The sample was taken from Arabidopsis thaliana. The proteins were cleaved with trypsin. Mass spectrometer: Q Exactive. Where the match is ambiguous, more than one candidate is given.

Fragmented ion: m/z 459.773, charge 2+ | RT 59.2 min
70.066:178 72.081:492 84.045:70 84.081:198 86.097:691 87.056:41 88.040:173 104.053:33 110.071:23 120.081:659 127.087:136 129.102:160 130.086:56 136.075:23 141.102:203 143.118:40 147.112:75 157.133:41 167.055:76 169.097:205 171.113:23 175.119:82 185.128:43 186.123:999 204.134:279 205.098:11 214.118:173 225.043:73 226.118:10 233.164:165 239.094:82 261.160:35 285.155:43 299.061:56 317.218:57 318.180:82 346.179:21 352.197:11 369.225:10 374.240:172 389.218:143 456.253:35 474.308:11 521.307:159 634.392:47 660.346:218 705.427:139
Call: NVALFGIGK - very strong, 99%
Intensity explained: 71%; Bond coverage: 7 of 8; Measured neutral mass: 917.531 Da; Order not shown by the fragments: N1-V2
Labelled peaks: 72.081 imm(V) | 84.081 imm(K-NH3) | 86.097 imm(L/I) | 87.056 a1 | 120.081 imm(F) | 129.102 y1-H2O | 130.086 y1-NH3 | 143.118 internal-VA-CO | 147.112 y1 | 157.133 internal-AL-CO | 171.113 internal-VA | 185.128 internal-AL | 186.123 a2 | 204.134 y2 | 205.098 internal-FG | 214.118 b2 | 261.160 y5^2 | 285.155 b3 | 317.218 y3 | 374.240 y4 | 389.218 internal-ALFG | 521.307 y5 | 634.392 y6 | 705.427 y7
Another precursor seems to contribute: FLGFSPPR, 2+, precursor 460.75. Ions: 175.119 y1 | 318.180 b3 | 369.225 y3 | 456.253 y4 | 660.346 y6